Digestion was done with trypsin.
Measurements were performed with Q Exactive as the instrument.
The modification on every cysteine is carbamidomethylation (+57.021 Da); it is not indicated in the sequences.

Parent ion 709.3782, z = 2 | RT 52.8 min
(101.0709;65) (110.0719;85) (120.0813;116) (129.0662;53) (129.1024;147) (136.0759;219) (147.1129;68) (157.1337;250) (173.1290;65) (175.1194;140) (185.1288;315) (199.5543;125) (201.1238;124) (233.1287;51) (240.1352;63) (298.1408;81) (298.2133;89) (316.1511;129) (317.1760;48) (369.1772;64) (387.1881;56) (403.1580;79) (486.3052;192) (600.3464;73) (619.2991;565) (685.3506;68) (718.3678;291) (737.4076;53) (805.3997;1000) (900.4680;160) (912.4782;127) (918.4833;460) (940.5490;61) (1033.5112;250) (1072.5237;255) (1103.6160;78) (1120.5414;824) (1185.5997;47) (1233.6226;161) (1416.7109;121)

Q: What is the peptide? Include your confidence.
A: {"ALISDISVGMQQR": "very strong, 99%"}

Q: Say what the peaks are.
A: 101.0709 is imm. Q, 157.1337 is a2, 173.1290 is internal IS-CO, 175.1194 is y1, 185.1288 is b2, 201.1238 is internal IS, 298.1408 is internal ISD-H2O, 298.2133 is b3, 316.1511 is internal ISD, 619.2991 is y5, 718.3678 is y6, 805.3997 is y7, 900.4680 is y8-H2O, 918.4833 is y8, 1033.5112 is y9, 1120.5414 is y10, 1233.6226 is y11

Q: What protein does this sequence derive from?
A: ABC transporter ATP-binding protein (yufO, A0A0B7GZ56, Treponema phagedenis), residues 140 to 152.

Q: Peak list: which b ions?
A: b2 and b3.